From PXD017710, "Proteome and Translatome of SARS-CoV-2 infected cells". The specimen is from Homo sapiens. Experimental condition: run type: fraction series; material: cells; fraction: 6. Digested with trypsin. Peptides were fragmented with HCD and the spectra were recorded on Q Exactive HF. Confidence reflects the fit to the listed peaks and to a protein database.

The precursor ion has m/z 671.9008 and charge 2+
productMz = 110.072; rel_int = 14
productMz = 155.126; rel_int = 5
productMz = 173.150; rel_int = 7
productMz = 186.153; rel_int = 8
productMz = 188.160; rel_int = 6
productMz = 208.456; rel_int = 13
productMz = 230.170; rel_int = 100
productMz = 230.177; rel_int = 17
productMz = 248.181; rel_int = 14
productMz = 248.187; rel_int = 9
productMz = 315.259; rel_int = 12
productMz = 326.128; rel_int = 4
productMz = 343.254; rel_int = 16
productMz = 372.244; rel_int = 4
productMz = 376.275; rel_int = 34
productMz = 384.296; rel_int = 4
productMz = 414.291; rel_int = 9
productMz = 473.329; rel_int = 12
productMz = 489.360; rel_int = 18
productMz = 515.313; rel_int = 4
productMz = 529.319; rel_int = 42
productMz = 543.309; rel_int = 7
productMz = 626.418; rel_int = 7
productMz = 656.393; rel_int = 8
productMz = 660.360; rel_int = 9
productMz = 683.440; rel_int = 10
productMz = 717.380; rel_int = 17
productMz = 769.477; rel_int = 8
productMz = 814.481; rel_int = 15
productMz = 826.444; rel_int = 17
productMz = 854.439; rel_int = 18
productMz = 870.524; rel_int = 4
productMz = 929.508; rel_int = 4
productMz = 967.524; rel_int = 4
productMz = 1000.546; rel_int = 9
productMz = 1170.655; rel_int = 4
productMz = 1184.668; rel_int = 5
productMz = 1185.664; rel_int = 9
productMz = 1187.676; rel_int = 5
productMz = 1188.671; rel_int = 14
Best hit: [TMT6plex]-IADMGHLK[TMT6plex]
Estimated confidence: 0.99
PTMs: a TMT 6/10/11-plex tag on the N-terminus and a TMT 6/10/11-plex tag on K8
Molecular formula: C54[13C]8H105N13[15N]2O15S
Theoretical neutral mass: 1341.7844 Da
Error: +1.9 ppm
Bond coverage: 7 of 7
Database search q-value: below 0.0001
Precursor neutral mass: 1341.787 Da
Order not fixed by the main ion series: none
Explained peaks:
376.275,y1
489.360,y2
626.418,y3
683.440,y4
814.481,y5
929.508,y6
1000.546,y7
343.254,b1
414.291,b2
529.319,b3
660.360,b4
717.380,b5
854.439,b6
967.524,b7
315.259,a1
826.444,a6
326.128,internal MGH
110.072,immonium H
230.170,tag ion